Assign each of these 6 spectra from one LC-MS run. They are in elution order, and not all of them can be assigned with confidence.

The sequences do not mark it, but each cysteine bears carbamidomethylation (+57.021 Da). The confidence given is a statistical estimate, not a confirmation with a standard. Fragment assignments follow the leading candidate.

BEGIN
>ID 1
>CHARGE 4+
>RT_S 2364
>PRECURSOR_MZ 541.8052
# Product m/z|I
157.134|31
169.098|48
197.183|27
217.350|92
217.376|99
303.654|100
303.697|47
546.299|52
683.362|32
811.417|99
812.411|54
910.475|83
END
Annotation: y5 = 546.30, y6 = 683.36, y8 = 811.42, y9 = 910.48, a2 = 157.13
Best hit: IAPALKDGKNVFVGAHGNSIR (60%)

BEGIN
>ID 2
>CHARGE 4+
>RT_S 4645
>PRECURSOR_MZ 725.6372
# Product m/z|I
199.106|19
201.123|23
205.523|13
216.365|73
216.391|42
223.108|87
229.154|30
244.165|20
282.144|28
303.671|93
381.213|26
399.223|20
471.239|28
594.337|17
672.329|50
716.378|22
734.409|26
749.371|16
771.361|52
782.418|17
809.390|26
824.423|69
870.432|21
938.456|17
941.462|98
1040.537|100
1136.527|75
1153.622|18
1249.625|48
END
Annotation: y5 = 672.33, y6 = 809.39, y9 = 1136.53, y10 = 1249.63, y14^2 = 824.42, b7 = 771.36, b8 = 870.43, b9 = 941.46, b9^2 = 471.24, b10 = 1040.54, b11 = 1153.62, y12-H2O^2 = 716.38, int(PT) = 199.11, int(TV) = 201.12, int(VPTT) = 399.22
Best hit: AVNDDKQVAVLVPTTVLAQQHYNTFK (90%)
Cleavages seen: 10 of 25

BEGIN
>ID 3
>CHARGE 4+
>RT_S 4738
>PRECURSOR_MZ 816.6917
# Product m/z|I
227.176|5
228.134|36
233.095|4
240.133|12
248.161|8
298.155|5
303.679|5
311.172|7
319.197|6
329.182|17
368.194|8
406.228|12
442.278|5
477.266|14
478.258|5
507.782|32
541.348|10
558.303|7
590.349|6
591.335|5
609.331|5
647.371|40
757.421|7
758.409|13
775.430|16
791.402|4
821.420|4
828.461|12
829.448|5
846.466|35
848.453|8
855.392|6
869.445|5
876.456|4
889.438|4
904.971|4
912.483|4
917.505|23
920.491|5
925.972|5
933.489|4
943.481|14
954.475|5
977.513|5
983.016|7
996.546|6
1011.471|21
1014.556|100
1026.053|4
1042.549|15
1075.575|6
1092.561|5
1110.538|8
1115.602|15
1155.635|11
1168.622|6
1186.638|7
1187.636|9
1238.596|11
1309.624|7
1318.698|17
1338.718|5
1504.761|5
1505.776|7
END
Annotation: y2 = 248.16, y3 = 319.20, y4 = 406.23, y5 = 477.27, y6 = 590.35, y7 = 647.37, y8 = 775.43, y9 = 846.47, y10 = 917.51, y11 = 1014.56, y11^2 = 507.78, y12 = 1115.60, y12^2 = 558.30, y13 = 1186.64, b2 = 228.13, b3 = 329.18, b8 = 889.44, b16^2 = 904.97, b18^2 = 983.02, y8-H2O = 757.42, y8-NH3 = 758.41, y9-H2O = 828.46, y11-H2O = 996.55, y13-H2O = 1168.62, b3-H2O = 311.17, int(TM) = 233.10, int(PAA) = 240.13, int(PAAQ) = 368.19, y13 M+1 = 1187.64
Best hit: VQTMSQTLVNHKNDVLVGIATPAAQGLASATK (99%)
Cleavages seen: 17 of 31
Another precursor seems to contribute: KWYIVDATDVPLGR, 2+, precursor 816.94. Ions: y4 = 442.28, y5 = 541.35, b7 = 876.46, y9 = 943.48, b8 = 977.51, y10 = 1042.55, y11 = 1155.64, y12 = 1318.70

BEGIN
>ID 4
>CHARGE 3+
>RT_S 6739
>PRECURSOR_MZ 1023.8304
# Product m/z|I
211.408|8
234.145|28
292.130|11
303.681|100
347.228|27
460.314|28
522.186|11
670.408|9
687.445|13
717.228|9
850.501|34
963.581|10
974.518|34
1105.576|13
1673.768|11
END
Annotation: y2 = 234.15, y3 = 347.23, y4 = 460.31, y6 = 687.45, y7 = 850.50, y8 = 963.58, y14 = 1673.77, b8 = 974.52, b9 = 1105.58, y6-NH3 = 670.41, int(YQ) = 292.13, int(YQDD) = 522.19
Best hit: KIITQEFNMYQDDSDDYLYQVILSK (90%)
Cleavages seen: 9 of 24

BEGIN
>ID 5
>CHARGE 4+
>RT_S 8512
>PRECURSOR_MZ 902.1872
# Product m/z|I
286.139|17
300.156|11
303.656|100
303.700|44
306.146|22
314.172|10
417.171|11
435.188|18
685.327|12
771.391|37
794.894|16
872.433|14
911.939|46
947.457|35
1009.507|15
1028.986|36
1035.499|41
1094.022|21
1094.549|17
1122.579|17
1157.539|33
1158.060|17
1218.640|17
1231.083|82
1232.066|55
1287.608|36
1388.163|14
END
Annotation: y14^2 = 794.89, y16^2 = 911.94, y17^2 = 947.46, y18^2 = 1028.99, y20^2 = 1157.54, y21^2 = 1231.08, y22^2 = 1287.61, b3 = 306.15, b4 = 435.19, b4-H2O = 417.17, int(ADV) = 286.14, int(IAD) = 300.16, int(AEI) = 314.17
Best hit: SFAEIADVAQIFQEYASFGFGHSQDISESLRR (90%)
Cleavages seen: 9 of 31

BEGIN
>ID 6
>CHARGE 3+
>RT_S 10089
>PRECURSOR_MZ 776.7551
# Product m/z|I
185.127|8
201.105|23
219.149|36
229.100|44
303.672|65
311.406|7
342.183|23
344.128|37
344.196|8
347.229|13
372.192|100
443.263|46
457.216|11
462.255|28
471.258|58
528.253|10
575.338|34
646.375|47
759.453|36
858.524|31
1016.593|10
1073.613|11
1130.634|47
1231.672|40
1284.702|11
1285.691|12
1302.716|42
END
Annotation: y3 = 347.23, y4 = 462.26, y5 = 575.34, y6 = 646.38, y7 = 759.45, y8 = 858.52, y10 = 1016.59, y11 = 1073.61, y12 = 1130.63, y13 = 1231.67, y14 = 1302.72, b3 = 372.19, b4 = 471.26, y14-H2O = 1284.70, y14-NH3 = 1285.69, a3 = 344.20, a4 = 443.26, int(LA) = 185.13, int(PM-CO) = 201.11, int(PM) = 229.10, int(PML) = 342.18, int(DPM) = 344.13
Best hit: [Gln->pyro-Glu]-QIFVVDPMLATGGSAVLAIDSLK (99%)
Cleavages seen: 13 of 22

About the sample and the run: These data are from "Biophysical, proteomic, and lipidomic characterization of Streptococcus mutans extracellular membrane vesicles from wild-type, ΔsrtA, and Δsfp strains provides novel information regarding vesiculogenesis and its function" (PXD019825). Species sampled: Streptococcus mutans serotype C. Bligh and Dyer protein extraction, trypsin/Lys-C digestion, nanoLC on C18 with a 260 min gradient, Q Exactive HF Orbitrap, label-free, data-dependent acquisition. Sample conditions: material: cytoplasmic membrane; medium: Terleckyj defined medium; genotype: wild type. The proteins had been digested by trypsin. Data acquired on Q Exactive HF.